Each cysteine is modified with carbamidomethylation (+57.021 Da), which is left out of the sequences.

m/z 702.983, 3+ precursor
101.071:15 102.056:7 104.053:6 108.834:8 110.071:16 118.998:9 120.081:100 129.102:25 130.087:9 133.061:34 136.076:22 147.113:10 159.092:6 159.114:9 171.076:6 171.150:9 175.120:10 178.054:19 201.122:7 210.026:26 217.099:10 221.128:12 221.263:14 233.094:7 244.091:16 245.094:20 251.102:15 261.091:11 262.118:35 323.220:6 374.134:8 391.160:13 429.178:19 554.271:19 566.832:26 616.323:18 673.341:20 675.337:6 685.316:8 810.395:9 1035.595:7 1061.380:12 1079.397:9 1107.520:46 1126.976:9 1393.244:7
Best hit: FNEMEYSVPAEHGPACLR
Confidence in the match: high
Theoretical neutral mass: 2105.9299 Da; Explained intensity: 54%; Bonds covered: 7 of 17
Peaks accounted for:
* 102.056 = imm E
* 104.053 = imm M
* 110.071 = imm H
* 120.081 = imm F
* 136.076 = imm Y
* 175.120 = y_1+
* 233.094 = int EM-CO
* 244.091 = int NE
* 245.094 = b_2-NH3+
* 251.102 = int YS
* 261.091 = int EM
* 262.118 = b_2+
* 374.134 = b_3-NH3+
* 391.160 = b_3+
* 554.271 = y_10++
* 616.323 = y_5+
* 673.341 = y_6+
* 810.395 = y_7+
* 1107.520 = y_10+

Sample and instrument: Protease: trypsin. Instrument of acquisition: Orbitrap Fusion. Fragments with a clear isotope pattern were recalculated as singly charged ions.